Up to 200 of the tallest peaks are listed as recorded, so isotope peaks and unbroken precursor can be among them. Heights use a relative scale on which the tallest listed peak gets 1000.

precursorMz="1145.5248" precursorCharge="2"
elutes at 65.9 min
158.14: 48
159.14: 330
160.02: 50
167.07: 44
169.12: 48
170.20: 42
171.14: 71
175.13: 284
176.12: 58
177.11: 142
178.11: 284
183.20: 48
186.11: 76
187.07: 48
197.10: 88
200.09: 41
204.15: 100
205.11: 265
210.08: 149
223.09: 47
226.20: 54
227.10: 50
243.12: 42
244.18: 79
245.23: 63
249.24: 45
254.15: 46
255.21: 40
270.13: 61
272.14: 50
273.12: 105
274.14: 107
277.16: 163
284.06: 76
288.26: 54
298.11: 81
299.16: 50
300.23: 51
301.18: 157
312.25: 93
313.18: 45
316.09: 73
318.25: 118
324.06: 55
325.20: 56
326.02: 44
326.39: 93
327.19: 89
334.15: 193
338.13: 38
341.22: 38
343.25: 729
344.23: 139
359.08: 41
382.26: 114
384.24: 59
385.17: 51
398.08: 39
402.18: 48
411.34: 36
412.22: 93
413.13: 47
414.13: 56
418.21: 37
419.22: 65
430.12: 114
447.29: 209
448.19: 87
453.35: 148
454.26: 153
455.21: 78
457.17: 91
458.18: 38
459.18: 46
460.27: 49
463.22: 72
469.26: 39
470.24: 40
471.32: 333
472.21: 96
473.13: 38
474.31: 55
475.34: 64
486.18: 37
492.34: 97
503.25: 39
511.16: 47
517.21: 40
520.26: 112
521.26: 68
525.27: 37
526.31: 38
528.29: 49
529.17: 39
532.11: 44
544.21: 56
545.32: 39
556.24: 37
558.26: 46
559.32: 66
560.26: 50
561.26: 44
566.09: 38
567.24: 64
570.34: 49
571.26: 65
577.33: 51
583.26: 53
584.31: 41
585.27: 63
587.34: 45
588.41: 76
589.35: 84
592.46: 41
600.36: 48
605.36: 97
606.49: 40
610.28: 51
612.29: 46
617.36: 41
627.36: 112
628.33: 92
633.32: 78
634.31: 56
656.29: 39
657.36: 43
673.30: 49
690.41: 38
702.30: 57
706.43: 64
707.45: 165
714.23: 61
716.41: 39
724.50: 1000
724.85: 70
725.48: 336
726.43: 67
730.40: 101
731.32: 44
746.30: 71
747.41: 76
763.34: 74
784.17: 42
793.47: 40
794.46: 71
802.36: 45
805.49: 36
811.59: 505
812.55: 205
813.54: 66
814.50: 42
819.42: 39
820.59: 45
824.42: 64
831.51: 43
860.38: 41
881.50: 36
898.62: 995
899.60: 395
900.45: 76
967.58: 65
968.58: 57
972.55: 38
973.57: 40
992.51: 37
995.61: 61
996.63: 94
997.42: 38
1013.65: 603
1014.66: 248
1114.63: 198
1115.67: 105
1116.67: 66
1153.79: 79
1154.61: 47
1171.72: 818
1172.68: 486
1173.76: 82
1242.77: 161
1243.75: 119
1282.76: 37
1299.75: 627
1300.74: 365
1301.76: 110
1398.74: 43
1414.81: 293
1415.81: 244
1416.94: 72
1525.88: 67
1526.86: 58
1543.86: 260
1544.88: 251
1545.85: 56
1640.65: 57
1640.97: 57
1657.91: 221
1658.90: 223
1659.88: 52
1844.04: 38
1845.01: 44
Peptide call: IGFEWNEDGAGTN(deam)SSPGVQPAR
P(correct): 90%
Competing matches: IGFEWNEDGAGTNSSPGVQ(deam)PAR (confidence 5%)
The doubt is over which residue is modified.
Elemental formula: C98H144N28O36 | Error: +2.3 ppm | Intensity explained: 53% | Observed mass: 2289.035 Da | Residues whose order the peaks leave open: I1-F3, G17-V18, P20-A21
Peak identities, assuming the first:
175.13  y1 +R
343.25  y3 +PA
471.32  y4 +Q
627.36  y6 +GV
724.50  y7 +P
811.59  y8 +S
898.62  y9 +S
1013.65  y10 +N(deam)
1114.63  y11 +T
1171.72  y12 +G
1242.77  y13 +A
1299.75  y14 +G
1414.81  y15 +D
1543.86  y16 +E
1657.91  y17 +N
1844.04  y18 +W
318.25  b3 +IGF
447.29  b4 +E
747.41  b6 +WN
326.39  y3-NH3
453.35  y4-H2O
995.61  y10-H2O
996.63  y10-NH3
1153.79  y12-H2O
1282.76  y14-NH3
1525.88  y16-H2O
300.23  b3-H2O
730.40  b6-NH3
973.57  b8-H2O
605.36  a5
159.14  immonium W
448.19  b4+i
472.21  y4+i
731.32  b6-NH3+i
812.55  y8+i
899.60  y9+i
1014.66  y10+i
1115.67  y11+i
1172.68  y12+i
1243.75  y13+i
1300.74  y14+i
1415.81  y15+i
1544.88  y16+i
1658.90  y17+i
1845.01  y18+i

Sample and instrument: The protease here was trypsin. The technique used to fragment the peptides was HCD. Fragment tolerance: 0.5 m/z.